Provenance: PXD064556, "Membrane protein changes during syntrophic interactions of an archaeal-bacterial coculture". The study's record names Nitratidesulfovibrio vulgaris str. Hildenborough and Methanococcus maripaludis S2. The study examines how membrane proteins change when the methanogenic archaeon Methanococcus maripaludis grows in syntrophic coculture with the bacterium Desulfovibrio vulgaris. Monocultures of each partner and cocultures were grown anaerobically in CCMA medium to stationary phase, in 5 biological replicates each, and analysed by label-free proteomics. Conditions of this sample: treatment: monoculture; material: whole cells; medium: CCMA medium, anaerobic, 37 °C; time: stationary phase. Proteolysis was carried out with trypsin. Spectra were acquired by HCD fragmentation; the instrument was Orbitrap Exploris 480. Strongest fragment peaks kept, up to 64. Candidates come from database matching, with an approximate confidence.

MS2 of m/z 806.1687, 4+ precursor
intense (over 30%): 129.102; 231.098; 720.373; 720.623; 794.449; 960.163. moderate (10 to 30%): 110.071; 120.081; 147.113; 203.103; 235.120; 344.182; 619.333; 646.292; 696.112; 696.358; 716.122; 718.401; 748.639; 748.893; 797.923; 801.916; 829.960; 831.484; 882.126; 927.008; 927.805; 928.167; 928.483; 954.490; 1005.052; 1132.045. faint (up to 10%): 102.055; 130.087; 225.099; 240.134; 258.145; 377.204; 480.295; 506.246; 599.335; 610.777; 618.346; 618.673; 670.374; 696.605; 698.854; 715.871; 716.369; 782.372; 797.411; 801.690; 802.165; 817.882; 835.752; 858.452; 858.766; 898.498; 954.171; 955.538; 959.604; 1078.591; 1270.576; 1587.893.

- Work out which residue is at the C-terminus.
  Lysine, i.e. K.

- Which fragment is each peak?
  {"102.055": "imm E", "110.071": "imm H", "120.081": "imm F", "129.102": "y(1)-H2O", "130.087": "y(1)-NH3", "147.113": "y(1)", "203.103": "a(2)", "231.098": "b(2)", "235.120": "internal-PH", "258.145": "y(2)-H2O", "344.182": "b(3)", "377.204": "y(3)", "480.295": "y(8) 2+", "506.246": "y(4)", "599.335": "y(16) 3+", "618.346": "y(17) 3+", "619.333": "y(5)", "670.374": "y(19) 3+", "718.401": "y(6)", "720.373": "y(27) 4+", "720.623": "y(27) 4+ isotope", "748.639": "y(28) 4+", "748.893": "y(28) 4+ isotope", "782.372": "b(15) 2+", "794.449": "y(14) 2+", "801.916": "prec-NH3 4+", "802.165": "prec-NH3 4+ isotope", "817.882": "b(16) 2+", "829.960": "y(15) 2+", "831.484": "y(7)", "858.452": "y(24) 3+", "882.126": "y(25) 3+", "898.498": "y(16) 2+", "927.008": "y(17) 2+", "927.805": "y(26) 3+", "960.163": "y(27) 3+", "1005.052": "y(19) 2+", "1078.591": "y(20) 2+", "1132.045": "b(22) 2+", "1270.576": "b(12)", "1587.893": "y(14)"}

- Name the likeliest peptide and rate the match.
  TEIPHANDTSFGVGHAPLSTTEKIVLETEK
Assignment confidence: firm, 99%